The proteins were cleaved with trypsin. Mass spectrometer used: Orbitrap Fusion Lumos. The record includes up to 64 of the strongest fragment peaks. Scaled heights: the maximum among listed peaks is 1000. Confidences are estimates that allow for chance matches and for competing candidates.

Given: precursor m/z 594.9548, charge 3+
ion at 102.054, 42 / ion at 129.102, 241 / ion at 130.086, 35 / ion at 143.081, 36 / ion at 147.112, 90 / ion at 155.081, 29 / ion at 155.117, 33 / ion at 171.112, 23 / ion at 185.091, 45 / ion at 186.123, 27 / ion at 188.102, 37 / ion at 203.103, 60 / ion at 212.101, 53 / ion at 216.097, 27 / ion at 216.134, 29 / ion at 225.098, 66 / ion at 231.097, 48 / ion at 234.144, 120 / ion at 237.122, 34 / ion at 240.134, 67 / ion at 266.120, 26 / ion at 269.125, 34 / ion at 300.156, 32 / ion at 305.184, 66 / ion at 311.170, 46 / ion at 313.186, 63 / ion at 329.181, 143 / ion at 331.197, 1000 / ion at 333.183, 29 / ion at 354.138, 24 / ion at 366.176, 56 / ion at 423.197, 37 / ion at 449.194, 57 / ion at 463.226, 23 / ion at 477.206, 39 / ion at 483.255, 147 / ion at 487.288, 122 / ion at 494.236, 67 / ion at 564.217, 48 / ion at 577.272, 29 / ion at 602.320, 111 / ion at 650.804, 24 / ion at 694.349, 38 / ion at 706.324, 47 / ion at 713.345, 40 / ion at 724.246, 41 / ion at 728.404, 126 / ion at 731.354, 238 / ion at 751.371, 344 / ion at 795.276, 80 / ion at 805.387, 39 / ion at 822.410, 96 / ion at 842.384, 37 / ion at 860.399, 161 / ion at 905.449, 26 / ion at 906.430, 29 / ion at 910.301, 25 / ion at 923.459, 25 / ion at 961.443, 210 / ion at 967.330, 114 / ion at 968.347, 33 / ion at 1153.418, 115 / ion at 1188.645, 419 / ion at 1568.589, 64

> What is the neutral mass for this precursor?
It is 1781.843 Da, since (m/z − 1.00728) × 3 gives that value.

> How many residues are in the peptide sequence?
The peptide is 18 residues long.

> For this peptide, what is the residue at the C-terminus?
The residue is lysine (K).

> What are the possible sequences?
KEAPGPNGATEEDGVPSK
Est. probability: 0.99
Lower-ranked matches: -

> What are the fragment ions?
immonium E 102.054; y1-H2O 129.102; y1-NH3 130.086; y1 147.112; internal PG 155.081; internal PS 185.091; internal TE-CO 203.103; internal PN 212.101; y2-H2O 216.134; internal TE 231.097; y2 234.144; b2-H2O 240.134; internal GPN 269.125; b3-H2O 311.170; y3-H2O 313.186; b3 329.181; y3 331.197; internal PGPN 366.176; internal PGPNG 423.197; b5 483.255; y5 487.288; internal PGPNGA 494.236; y6 602.320; y13^2 650.804; b7 694.349; y7-H2O 713.345; y7 731.354; b8 751.371; b9-NH3 805.387; b9 822.410; y8-H2O 842.384; y8 860.399; b10-H2O 905.449; b10-NH3 906.430; b10 923.459; y9 961.443

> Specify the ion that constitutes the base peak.
mz=331.197; ion=y3; description=the last 3 residues (PSK), charge 1+

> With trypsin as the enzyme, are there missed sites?
The chain stayed uncut after K1, which makes 1.